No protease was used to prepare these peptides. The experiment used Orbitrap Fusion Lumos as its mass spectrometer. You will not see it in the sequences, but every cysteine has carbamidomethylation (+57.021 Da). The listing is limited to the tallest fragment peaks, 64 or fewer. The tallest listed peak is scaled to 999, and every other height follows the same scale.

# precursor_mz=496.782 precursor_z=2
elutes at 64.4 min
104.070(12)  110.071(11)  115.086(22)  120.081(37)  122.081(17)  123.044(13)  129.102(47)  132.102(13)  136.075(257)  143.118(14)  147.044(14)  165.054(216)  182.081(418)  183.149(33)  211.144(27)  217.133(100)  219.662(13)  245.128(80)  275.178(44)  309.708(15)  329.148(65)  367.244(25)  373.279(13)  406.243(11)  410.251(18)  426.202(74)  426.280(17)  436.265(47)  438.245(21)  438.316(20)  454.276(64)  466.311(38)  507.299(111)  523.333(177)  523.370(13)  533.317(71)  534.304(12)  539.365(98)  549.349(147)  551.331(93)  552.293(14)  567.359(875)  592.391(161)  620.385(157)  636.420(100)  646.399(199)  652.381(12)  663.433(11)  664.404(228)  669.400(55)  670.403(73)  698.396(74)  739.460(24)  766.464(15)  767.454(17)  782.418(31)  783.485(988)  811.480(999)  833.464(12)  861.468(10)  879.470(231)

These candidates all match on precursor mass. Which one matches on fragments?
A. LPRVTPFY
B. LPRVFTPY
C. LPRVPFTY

LPRVTPFY, labeled A. Matched b and y ions per candidate: 11 for A, 8 for B and 8 for C.

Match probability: 0.99
Assignments:
120.081 → imm. F
136.075 → imm. Y
182.081 → y1
183.149 → a2
211.144 → b2
217.133 → int PF-CO
245.128 → int PF
275.178 → b5-H2O 2+
329.148 → y2
367.244 → b3
406.243 → b7 2+
426.202 → y3
438.316 → a4
454.276 → int PRVT
466.311 → b4
539.365 → a5
549.349 → b5-H2O
551.331 → int PRVTP
567.359 → b5
646.399 → b6-H2O
698.396 → int PRVTPF
782.418 → y6
783.485 → a7
811.480 → b7
879.470 → y7